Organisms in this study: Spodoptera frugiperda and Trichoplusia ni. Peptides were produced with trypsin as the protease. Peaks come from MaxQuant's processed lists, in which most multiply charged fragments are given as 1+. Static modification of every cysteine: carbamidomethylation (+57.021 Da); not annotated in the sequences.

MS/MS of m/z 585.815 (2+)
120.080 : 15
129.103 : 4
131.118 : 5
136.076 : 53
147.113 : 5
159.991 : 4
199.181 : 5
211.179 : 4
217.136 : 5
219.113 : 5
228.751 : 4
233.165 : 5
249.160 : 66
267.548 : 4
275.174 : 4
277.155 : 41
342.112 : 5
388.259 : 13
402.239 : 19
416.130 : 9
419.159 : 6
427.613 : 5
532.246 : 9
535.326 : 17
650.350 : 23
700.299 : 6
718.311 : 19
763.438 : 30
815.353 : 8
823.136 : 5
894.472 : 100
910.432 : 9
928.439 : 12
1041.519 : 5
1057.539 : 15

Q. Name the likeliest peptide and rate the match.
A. LYMIDFGLAK [secure, 99%]

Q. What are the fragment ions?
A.
y1	147.113
y4	388.259
y5	535.326
y6	650.350
y7	763.438
y8	894.472
y9	1057.539
b2	277.155
y1-H2O	129.103
a2	249.160
imm(F)	120.080
imm(Y)	136.076